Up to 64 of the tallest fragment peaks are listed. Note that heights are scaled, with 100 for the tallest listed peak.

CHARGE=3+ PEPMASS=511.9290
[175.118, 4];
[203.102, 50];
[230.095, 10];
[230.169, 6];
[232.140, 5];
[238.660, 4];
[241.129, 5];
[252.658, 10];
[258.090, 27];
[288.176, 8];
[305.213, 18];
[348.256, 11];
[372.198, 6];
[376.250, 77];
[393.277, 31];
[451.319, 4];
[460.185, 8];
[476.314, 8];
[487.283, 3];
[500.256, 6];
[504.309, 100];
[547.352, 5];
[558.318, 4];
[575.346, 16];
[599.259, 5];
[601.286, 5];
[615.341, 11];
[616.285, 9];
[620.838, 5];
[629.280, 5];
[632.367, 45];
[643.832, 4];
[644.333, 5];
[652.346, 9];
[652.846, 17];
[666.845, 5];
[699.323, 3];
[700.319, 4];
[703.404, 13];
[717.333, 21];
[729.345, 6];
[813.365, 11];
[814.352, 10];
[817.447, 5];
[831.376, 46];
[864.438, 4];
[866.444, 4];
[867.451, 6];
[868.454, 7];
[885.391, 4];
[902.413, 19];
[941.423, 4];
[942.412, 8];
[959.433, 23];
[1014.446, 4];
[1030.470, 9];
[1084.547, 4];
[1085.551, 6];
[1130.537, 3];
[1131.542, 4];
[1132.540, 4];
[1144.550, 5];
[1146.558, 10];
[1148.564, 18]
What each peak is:
203.102  y(2)
460.185  y(4)
616.285  y(5)
717.333  y(6)
831.376  y(7)
902.413  y(8)
959.433  y(9)
1030.470  y(10)
376.250  b(1)
504.309  b(2)
575.346  b(3)
632.367  b(4)
703.404  b(5)
817.447  b(6)
599.259  y(5)-NH3
699.323  y(6)-H2O
813.365  y(7)-H2O
814.352  y(7)-NH3
885.391  y(8)-NH3
941.423  y(9)-H2O
942.412  y(9)-NH3
487.283  b(2)-NH3
558.318  b(3)-NH3
615.341  b(4)-NH3
348.256  a(1)
476.314  a(2)
547.352  a(3)
230.095  int PC(cam)-CO
258.090  int PC(cam)
372.198  int NTR
305.213  whole tag
Match: (tmtpro)-AQAGANTRPC(cam)PS (confidence 99%)
Modifications: a TMTpro tag on the N-terminus and carbamidomethylation on C10 | Elemental formula: C56[13C]7H105N19[15N]2O21S | Monoisotopic mass: 1532.7690 Da | Mass error: -2.5 ppm | Bond coverage: 9 of 11 | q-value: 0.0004 | Source protein: Basement membrane-specific heparan sulfate proteoglycan core protein (HSPG2, P98160) | Residues: 4380-4391 | Neutral mass: 1532.765 Da | Stretches of unproven order: P9-C10, P11-S12

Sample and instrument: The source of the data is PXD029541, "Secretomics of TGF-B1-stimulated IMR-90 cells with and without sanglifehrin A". The sample under study is from Homo sapiens. The study asks whether the natural product sanglifehrin A, which targets the collagen chaperone cyclophilin B, reduces collagen secretion by activated myofibroblasts. The secreted proteins of TGF-beta1-stimulated IMR-90 lung fibroblasts, with and without sanglifehrin A, were profiled by TMT-labelled quantitative proteomics. Each run holds a fraction of one multiplexed pool. Recorded for this sample: strain: IMR-90; material: lung fibroblast culture supernatant (secretome); method: TMT multiplexed, Orbitrap Fusion Lumos; extract: tryptic peptides. Proteolysis was carried out with trypsin.